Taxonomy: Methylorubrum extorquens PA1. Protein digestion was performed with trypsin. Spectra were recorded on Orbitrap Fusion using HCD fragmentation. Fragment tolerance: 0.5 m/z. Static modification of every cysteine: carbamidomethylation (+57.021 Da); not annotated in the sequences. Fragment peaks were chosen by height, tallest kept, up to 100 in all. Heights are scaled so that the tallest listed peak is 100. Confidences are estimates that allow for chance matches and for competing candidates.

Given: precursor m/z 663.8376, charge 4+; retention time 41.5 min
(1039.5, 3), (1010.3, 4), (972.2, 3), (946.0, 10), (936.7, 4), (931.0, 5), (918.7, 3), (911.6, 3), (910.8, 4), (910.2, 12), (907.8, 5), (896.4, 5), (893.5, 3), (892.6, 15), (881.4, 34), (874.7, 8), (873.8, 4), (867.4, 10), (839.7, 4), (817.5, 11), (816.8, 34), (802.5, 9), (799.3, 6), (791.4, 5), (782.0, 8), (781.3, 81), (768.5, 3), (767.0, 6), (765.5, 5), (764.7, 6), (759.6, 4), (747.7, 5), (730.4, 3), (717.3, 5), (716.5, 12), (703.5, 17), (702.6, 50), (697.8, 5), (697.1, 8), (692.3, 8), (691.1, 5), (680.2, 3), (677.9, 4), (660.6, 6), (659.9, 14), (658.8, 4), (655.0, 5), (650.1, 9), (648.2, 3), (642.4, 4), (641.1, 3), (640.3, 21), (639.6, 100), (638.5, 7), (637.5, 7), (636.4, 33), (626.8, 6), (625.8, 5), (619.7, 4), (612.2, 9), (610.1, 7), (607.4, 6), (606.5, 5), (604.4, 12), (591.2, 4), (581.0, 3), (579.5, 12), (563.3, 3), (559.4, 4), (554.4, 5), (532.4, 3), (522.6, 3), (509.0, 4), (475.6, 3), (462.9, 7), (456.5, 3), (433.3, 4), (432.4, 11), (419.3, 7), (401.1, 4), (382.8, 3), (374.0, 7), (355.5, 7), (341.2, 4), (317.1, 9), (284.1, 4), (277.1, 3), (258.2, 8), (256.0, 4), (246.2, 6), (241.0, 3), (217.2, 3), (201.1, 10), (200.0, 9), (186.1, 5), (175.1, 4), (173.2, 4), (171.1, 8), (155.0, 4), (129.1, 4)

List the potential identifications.
RAVGEALARPGGAAPGEAEGAQGFDAAR
Estimated confidence: 98%

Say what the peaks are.
639.6	b14^2
781.3	b17^2
816.8	b18^2 or y18^2
881.4	b19^2
636.4	y6
892.6	y9
716.5	b16^2
579.5	y5
817.5	y8-H2O
432.4	y4
317.1	y3
692.3	b23^3
637.5	y6 M+1
246.2	y2
433.3	y4 M+1
893.5	y9 M+1
768.5	b8

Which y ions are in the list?
y2, y3, y4, y5, y6 and y9.

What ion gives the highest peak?
m/z 639.6, ion b14^2, the first 14 residues (RAVGEALARPGGAA), charge 2+.

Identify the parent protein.
Uncharacterized protein (KEC54_08730, A0AAX3WJ37), residues 718 to 745; number of other genes with the same peptide: 1.